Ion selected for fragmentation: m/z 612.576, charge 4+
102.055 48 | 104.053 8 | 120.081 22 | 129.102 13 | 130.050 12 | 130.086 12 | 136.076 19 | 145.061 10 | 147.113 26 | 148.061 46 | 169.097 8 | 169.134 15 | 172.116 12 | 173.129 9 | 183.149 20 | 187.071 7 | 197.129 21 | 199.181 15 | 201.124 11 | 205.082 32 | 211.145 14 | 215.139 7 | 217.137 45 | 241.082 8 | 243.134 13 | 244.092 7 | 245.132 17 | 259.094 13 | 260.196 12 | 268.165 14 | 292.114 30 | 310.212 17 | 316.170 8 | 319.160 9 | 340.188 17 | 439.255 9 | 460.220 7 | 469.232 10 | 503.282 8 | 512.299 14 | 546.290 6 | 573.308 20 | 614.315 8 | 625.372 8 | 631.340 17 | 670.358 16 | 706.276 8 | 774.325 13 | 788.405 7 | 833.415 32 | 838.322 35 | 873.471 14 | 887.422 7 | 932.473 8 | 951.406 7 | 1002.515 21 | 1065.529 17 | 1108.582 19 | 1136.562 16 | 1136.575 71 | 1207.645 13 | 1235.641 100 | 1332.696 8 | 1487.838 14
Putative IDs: {"YKRPEDYLAVPLEELQQDIK": "confident"}
Mods: none
Calculated monoisotopic mass: 2446.2744 Da
Intensity explained: 44%
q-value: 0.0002
Organism: Bacillus subtilis
Fragment assignments: 1235.641 -> b10; 1136.575 -> b9; 102.055 -> E immonium; 147.113 -> y1; 1002.515 -> y8; 1108.582 -> a9; 136.076 -> Y immonium; 631.340 -> y5; 1065.529 -> b8; 340.188 -> internal-PLE; 310.212 -> internal-VPL; 873.471 -> y7; 268.165 -> internal-AVP; 129.102 -> y1-18; 1207.645 -> a10; 260.196 -> y2; 130.086 -> y1-17; 469.232 -> internal-PLEE; 439.255 -> internal-VPLE; 316.170 -> y5^2; 1332.696 -> b11; 614.315 -> y5-17; 503.282 -> y4

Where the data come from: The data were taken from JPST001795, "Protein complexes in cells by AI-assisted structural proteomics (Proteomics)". The biological source of the sample is Bacillus subtilis subsp. subtilis str. 168. Recorded for this sample: strain: 168. Digestion protease: trypsin. MS instrument: Q Exactive.